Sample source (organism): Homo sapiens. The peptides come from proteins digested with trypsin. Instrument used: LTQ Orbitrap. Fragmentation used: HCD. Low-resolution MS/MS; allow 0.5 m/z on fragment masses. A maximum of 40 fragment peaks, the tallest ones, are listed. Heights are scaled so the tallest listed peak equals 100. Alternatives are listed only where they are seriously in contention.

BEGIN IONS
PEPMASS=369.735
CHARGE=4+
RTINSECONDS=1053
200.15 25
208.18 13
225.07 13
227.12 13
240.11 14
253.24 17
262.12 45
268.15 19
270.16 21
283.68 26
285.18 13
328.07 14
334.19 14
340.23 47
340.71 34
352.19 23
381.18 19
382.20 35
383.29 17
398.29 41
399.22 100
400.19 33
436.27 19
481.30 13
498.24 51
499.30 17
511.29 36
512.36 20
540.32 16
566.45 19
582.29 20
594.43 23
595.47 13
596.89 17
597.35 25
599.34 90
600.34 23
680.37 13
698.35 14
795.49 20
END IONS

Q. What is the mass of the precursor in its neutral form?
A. Neutral mass: 1474.911 Da; formula: (m/z − 1.00728) × 4.

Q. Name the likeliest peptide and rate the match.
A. GLIIRKPVTVHSR, high, 99%

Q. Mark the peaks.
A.
262.12: y2
399.22: y3
200.15: y3++
498.24: y4
599.34: y5
698.35: y6
795.49: y7
398.29: y7++
540.32: y9++
597.35: y10++
436.27: y11+++
382.20: y3-NH3
582.29: y5-NH3
680.37: y6-H2O
400.19: y3 isotope
499.30: y4 isotope
600.34: y5 isotope

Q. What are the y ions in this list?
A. y2, y3, y4, y5, y6, y7, y9, y10 and y11.

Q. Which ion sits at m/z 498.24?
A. The annotation at m/z 498.24 is y4, which stands for the last 4 residues (VHSR), charge 1+.

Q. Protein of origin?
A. Large ribosomal subunit protein eL19 (RPL19, P84098), residues 48 to 60.

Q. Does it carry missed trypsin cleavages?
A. 1; cleavage was missed after R5.